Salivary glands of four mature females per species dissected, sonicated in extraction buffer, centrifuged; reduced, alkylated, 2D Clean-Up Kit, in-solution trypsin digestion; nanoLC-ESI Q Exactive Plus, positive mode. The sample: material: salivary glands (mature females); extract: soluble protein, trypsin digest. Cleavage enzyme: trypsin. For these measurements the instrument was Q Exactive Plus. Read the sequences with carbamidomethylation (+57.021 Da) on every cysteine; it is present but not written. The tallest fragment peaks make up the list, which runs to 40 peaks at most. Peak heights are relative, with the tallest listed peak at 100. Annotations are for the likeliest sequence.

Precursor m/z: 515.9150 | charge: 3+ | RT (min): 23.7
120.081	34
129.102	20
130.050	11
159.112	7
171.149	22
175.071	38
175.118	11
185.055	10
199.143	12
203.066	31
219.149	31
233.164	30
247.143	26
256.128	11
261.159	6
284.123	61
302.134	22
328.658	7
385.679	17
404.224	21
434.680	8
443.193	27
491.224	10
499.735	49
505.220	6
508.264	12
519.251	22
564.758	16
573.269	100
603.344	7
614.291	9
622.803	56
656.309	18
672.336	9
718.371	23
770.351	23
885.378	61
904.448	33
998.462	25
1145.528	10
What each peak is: 175.118 = y1+; 404.224 = y3+; 519.251 = y4+; 656.309 = y5+; 328.658 = y5++; 770.351 = y6+; 385.679 = y6++; 885.378 = y7+; 443.193 = y7++; 998.462 = y8+; 499.735 = y8++; 1145.528 = y9+; 573.269 = y9++; 622.803 = y10++; 672.336 = y11++; 203.066 = b2+; 302.134 = b3+; 434.680 = y7-NH3++; 491.224 = y8-NH3++; 564.758 = y9-NH3++; 614.291 = y10-NH3++; 185.055 = b2-H2O+; 284.123 = b3-H2O+; 175.071 = a2+; 171.149 = internal VV-CO; 199.143 = internal VV; 219.149 = internal VF-CO; 233.164 = internal FI-CO; 247.143 = internal VF; 261.159 = internal FI; 120.081 = imm(F)
Top hit: DSVVFIDNHDTQR [0.99]
Calculated mass: 1544.7219 Da | Error: +0.8 ppm | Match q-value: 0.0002 | Stretches of unproven order: D1-S2, T11-Q12